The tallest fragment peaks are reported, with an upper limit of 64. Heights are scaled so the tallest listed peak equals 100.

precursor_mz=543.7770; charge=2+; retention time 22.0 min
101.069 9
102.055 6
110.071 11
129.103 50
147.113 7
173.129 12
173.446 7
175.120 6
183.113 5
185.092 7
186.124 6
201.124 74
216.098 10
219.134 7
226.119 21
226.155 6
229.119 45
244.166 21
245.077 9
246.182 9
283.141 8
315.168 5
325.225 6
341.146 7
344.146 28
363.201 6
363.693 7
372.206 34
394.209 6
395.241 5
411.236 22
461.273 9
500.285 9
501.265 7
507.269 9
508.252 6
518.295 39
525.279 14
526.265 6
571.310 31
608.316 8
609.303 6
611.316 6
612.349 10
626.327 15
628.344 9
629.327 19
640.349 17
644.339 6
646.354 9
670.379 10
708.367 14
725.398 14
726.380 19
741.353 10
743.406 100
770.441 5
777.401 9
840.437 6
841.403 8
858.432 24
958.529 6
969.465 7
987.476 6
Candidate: VEDPQGKNTV
Estimated confidence: very strong, 99%
Mods: none | Formula: C45H75N13O18 | Calculated mass: 1085.5353 Da | Precursor mass error: +3.8 ppm | Bonds covered: 8 of 9 | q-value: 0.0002 | Protein: Filamin-B (FLNB, O75369) | Residues: 393-402 | Taxon: Homo sapiens | Measured neutral mass: 1085.539 Da | Residues whose order the peaks leave open: K7-N8
Ions assigned: 219.134 is y2 | 461.273 is y4 | 518.295 is y5 | 646.354 is y6 | 743.406 is y7 | 372.206 is y7^2 | 858.432 is y8 | 987.476 is y9 | 229.119 is b2 | 344.146 is b3 | 969.465 is b9 | 315.168 is y3-18 | 500.285 is y5-18 | 501.265 is y5-17 | 628.344 is y6-18 | 629.327 is y6-17 | 725.398 is y7-18 | 726.380 is y7-17 | 363.201 is y7-18^2 | 363.693 is y7-17^2 | 841.403 is y8-17 | 201.124 is a2 | 186.124 is int. GK | 216.098 is int. NT | 226.119 is int. PQ | 245.077 is int. ED | 283.141 is int. PQG | 341.146 is int. DPQ | 411.236 is int. PQGK | 525.279 is int. PQGKN | 626.327 is int. PQGKNT | 102.055 is imm(E)

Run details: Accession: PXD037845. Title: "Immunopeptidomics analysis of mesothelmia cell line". Origin (species): Homo sapiens. No enzymatic digestion preceded the measurement of these peptides. Source instrument: Orbitrap Fusion.